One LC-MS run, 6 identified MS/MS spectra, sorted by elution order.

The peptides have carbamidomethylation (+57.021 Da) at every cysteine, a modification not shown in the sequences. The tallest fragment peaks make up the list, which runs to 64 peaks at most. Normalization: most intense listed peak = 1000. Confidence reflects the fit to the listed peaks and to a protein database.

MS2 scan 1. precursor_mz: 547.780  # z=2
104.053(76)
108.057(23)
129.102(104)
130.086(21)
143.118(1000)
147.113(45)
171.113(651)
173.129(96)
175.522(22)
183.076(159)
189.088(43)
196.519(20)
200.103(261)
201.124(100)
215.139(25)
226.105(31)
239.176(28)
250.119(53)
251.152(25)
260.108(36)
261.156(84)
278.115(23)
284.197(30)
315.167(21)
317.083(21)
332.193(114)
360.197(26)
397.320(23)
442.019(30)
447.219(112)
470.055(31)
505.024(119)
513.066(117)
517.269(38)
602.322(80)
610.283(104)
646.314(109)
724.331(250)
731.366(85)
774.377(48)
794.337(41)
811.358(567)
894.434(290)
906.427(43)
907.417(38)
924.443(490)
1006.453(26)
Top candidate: AVLSNYDANK - 99%
Chemical formula: C47H75N13O17 | Bond coverage: 8 of 9 | Order taken from the database: A1-V2
Fragment matches: 143.118 = a2, 171.113 = b2, 811.358 = y7, 924.443 = y8, 724.331 = y6, 332.193 = y3, 447.219 = y4, 129.102 = y1-H2O, 610.283 = y5, 201.124 = internal LS, 173.129 = internal LS-CO, 261.156 = y2, 250.119 = internal NY-CO, 147.113 = y1, 906.427 = y8-H2O, 794.337 = y7-NH3, 907.417 = y8-NH3, 284.197 = b3, 278.115 = internal NY, 315.167 = y3-NH3, 130.086 = y1-NH3

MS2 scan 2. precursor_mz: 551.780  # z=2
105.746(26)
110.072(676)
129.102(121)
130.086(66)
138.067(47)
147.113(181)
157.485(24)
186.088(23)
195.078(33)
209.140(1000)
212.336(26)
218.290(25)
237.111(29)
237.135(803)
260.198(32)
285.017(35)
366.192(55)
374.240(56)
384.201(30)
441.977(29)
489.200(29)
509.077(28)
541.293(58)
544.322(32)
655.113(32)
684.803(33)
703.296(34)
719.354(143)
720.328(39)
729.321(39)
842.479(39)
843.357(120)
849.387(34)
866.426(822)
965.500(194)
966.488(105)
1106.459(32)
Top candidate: HVFTEDNLK - 99%
Chemical formula: C49H75N13O16 | Bond coverage: 6 of 8 | Order taken from the database: T4-D6
Fragment matches: 209.140 = a2, 866.426 = y7, 237.135 = b2, 110.072 = immonium H, 965.500 = y8, 147.113 = y1, 719.354 = y6, 129.102 = y1-H2O, 843.357 = b7, 130.086 = y1-NH3, 374.240 = y3, 366.192 = b3-H2O, 729.321 = b6, 849.387 = y7-NH3, 260.198 = y2, 384.201 = b3

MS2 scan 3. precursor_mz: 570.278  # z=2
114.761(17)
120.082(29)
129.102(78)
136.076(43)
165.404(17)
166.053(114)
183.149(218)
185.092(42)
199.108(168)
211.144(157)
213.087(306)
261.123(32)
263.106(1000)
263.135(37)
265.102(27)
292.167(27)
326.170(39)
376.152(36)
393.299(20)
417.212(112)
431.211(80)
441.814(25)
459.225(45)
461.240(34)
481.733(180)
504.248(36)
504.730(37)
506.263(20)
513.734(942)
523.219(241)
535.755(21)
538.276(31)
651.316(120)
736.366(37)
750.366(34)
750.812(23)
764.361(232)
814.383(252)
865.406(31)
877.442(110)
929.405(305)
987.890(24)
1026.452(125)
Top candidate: LPDYKPYPM(+15.99) - 99%
Chemical formula: C54H78N10O15S | Bond coverage: 7 of 8 | Order taken from the database: P6-Y7
Fragment matches: 263.106 = y2, 513.734 = y8^2, 213.087 = internal PD, 929.405 = y7, 814.383 = y6, 523.219 = y4, 764.361 = internal PDYKPY, 183.149 = a2, 481.733 = y8-CH4SO^2, 199.108 = y2-CH4SO, 211.144 = b2, 1026.452 = y8, 651.316 = y5, 166.053 = y1, 877.442 = b7, 459.225 = y4-CH4SO, 136.076 = immonium Y, 185.092 = internal PD-CO, 326.170 = b3, 504.730 = y8-H2O^2, 376.152 = internal PDY, 504.248 = internal PDYK, 261.123 = internal PY, 865.406 = y7-CH4SO, 538.276 = precursor-CH4SO^2, 292.167 = internal YK

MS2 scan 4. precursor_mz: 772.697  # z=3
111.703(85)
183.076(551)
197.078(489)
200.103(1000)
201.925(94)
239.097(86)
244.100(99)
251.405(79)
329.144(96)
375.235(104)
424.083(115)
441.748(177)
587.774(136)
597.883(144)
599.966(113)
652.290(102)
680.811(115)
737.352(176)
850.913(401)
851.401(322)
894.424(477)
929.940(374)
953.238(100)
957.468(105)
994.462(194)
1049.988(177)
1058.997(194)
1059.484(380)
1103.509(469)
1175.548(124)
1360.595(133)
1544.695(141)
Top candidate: AQEEASGVALGEAPDHSYESLR - 99%
Chemical formula: C97H150N28O38 | Bond coverage: 11 of 21 | Order taken from the database: A1-Q2, G7-A9, P14-E19, S20-R22
Fragment matches: 200.103 = b2, 183.076 = b2-NH3, 894.424 = y17^2, 1103.509 = y9, 850.913 = y16^2, 929.940 = y18^2, 994.462 = y19^2, 1058.997 = y20^2, 1049.988 = y20-H2O^2, 737.352 = y13^2, 1544.695 = b16-H2O, 587.774 = y10^2, 1360.595 = y12, 680.811 = y12^2, 375.235 = y3, 652.290 = y11^2, 329.144 = b3

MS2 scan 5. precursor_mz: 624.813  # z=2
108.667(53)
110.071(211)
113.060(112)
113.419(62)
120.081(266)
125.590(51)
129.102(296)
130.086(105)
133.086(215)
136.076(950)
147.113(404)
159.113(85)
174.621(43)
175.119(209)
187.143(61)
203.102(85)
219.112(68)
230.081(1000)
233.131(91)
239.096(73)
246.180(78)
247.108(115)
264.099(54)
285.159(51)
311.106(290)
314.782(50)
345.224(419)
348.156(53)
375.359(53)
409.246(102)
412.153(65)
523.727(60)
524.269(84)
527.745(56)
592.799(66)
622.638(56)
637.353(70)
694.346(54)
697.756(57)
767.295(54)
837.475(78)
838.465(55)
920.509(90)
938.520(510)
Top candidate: YM(+15.99)TTVIDYVK - 99%
Chemical formula: C57H89N11O18S | Bond coverage: 7 of 9 | Order taken from the database: Y1-M2, T4-V5
Fragment matches: 136.076 = immonium Y, 938.520 = y8, 147.113 = y1, 129.102 = y1-H2O, 311.106 = b2, 247.108 = b2-CH4SO, 130.086 = y1-NH3, 409.246 = y3, 920.509 = y8-H2O, 203.102 = internal TT, 524.269 = y4, 837.475 = y7, 246.180 = y2, 637.353 = y5, 412.153 = b3, 348.156 = b3-CH4SO

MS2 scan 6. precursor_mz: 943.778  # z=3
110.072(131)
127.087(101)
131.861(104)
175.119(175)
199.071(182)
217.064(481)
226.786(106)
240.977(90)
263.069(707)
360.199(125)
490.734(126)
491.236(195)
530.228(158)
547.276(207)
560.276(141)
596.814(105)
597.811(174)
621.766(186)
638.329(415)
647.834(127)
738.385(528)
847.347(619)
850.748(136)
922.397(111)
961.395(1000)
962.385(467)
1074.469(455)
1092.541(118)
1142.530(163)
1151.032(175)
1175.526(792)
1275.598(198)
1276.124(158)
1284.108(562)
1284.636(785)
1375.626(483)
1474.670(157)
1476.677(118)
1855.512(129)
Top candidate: M(+15.99)DPGLSNCTIHIVTVTINGDDAENAR - 90%
Chemical formula: C115H189N35O44S2 | Bond coverage: 11 of 25 | Order taken from the database: M1-D2, P3-L5, S6-H11, I12-V13, T14-V15, G19-D21, A22-E23, N24-A25
Fragment matches: 961.395 = y9, 1175.526 = y11, 263.069 = b2, 847.347 = y8, 1284.108 = y24^2, 1375.626 = y13, 1074.469 = y10, 1275.598 = y24-NH3^2, 621.766 = b11^2, 199.071 = b2-CH4SO, 175.119 = y1, 530.228 = b5, 560.276 = y5, 110.072 = immonium H, 360.199 = y3

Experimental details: The sample analysed here came from Homo sapiens. Kinase enrichment with multidrug inhibitor beads (MIB), tryptic digestion, LC-MS/MS on a 2 m monolithic silica-C18 column with a Q Exactive, data-dependent acquisition. Conditions of this sample: extract: multidrug inhibitor bead kinase enrichment; method: 2 m monolithic silica-C18 column, Q Exactive. Fragmentation mode: HCD.